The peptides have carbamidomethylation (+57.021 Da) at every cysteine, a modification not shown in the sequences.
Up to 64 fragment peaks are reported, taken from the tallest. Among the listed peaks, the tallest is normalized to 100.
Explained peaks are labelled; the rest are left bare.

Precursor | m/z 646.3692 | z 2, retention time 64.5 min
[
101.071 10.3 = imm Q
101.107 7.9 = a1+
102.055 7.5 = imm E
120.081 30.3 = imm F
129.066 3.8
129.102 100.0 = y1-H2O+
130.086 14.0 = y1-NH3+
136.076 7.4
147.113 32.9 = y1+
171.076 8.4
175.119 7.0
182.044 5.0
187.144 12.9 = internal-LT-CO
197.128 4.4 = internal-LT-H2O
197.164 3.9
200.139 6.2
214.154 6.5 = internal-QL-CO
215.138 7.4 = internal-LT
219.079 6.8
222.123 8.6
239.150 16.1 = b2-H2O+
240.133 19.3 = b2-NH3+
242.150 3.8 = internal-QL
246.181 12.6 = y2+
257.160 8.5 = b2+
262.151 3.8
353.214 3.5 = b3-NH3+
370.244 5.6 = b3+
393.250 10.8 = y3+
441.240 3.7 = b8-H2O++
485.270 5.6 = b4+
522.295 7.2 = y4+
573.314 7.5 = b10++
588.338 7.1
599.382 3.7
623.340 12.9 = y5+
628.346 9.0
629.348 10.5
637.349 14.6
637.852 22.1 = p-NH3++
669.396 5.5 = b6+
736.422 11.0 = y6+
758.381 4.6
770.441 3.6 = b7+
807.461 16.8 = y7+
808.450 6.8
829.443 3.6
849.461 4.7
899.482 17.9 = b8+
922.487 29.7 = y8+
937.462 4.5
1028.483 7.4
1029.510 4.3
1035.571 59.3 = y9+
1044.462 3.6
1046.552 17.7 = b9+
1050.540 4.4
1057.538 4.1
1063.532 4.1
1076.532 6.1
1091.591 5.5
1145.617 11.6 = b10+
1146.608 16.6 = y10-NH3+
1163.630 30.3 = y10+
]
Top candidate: KQLDALTEFVK (99%)
Modified residues: none; Formula: C59H98N14O18; Calculated mass: 1290.7184 Da; Precursor error: +4.3 ppm; Backbone bonds with an ion: 10 of 10; Precursor neutral mass: 1290.724 Da; Residues the ladder does not order: none

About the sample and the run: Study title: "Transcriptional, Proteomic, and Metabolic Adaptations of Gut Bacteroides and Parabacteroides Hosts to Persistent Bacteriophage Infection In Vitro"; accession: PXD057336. Digested with trypsin. Fragmentation: HCD; instrument: Orbitrap Exploris 480.